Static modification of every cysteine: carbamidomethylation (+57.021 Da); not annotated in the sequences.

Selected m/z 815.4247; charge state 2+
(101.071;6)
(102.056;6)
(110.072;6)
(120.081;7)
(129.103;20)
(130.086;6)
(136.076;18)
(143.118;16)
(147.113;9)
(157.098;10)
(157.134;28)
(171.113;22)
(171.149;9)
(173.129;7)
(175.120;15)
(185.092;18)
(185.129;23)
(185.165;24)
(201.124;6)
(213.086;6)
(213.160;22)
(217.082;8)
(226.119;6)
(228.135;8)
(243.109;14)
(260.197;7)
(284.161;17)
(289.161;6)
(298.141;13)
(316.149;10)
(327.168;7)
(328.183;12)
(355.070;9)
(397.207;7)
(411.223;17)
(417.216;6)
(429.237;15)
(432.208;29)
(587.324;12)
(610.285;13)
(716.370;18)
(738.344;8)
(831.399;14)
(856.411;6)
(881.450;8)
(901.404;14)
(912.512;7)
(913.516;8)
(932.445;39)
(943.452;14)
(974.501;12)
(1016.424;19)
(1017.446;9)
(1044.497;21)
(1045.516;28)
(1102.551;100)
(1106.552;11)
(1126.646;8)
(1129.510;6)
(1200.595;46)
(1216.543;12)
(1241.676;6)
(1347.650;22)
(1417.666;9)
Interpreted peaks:
y1: 175.12
y3: 289.16
y4: 417.22
y6: 587.32
y7: 716.37
y8: 831.40
y9: 932.45
y10: 1045.52
y11: 1102.55
y14: 1417.67
b2: 213.16
b3: 328.18
b4: 429.24
b4-H2O: 411.22
a2: 185.17
int QGG: 243.11
int VDT-H2O: 298.14
int VDT: 316.15
immonium Q: 101.07
immonium E: 102.06
Best candidate: IVDTVGLTDEAVQGGR [0.99]
Modified residues: none; Molecular formula: C68H116N20O26; Calculated mass: 1628.8370 Da; Matched intensity: 41%; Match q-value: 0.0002

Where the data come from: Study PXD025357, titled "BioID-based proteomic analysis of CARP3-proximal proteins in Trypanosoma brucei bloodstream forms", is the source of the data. In terms of species, the sample is from Trypanosoma brucei. Sample conditions: material: cells; time: bloodstream form. Protein cleavage by trypsin. The measurements were made on Q Exactive. Charge deconvolution was applied to those fragments whose charge was readable.